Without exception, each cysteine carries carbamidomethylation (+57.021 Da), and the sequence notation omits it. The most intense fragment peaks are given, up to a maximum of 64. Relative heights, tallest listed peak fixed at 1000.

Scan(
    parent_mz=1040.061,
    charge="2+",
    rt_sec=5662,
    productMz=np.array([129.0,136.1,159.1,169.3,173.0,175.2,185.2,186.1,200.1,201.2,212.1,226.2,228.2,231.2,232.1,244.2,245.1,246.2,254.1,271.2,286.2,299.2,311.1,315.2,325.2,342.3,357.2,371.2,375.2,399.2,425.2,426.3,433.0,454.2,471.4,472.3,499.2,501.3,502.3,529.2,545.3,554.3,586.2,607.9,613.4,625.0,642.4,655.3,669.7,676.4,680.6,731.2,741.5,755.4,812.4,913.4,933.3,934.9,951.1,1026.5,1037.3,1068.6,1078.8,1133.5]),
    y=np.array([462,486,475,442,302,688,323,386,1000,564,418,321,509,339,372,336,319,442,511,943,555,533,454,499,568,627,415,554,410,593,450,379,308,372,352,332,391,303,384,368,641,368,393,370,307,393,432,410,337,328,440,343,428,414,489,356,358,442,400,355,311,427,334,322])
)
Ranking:
1. AGAVAGADPVLMLTGPIPATEK	0.90
Modifications: none
Monoisotopic mass: 2078.1082 Da
Matched intensity: 16%
Cleavages seen: 9 of 21
Source protein: Acyl-CoA dehydrogenase (MSMEG_4833, A0R1Q1)
Organism: Mycolicibacterium smegmatis
Order not fixed by the main ion series: A1-G2, A5-D8, P9-M12, P16-I17, P18-K22
What each peak is: 129.0 b(2), 200.1 b(3), 299.2 b(4), 545.3 y(5), 613.4 b(8), 755.4 y(7), 812.4 y(8), 913.4 y(9), 1026.5 y(10)

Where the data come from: The sample was taken from Mycolicibacterium smegmatis. Experimental condition: material: whole cells; medium: Middlebrook 7H9; time: mid-exponential phase (OD600 0.8); genotype: nagA deletion mutant. Proteins were subjected to digestion with trypsin. The data come from Orbitrap Fusion. Fragment masses are of low resolution, good to about 0.5 m/z.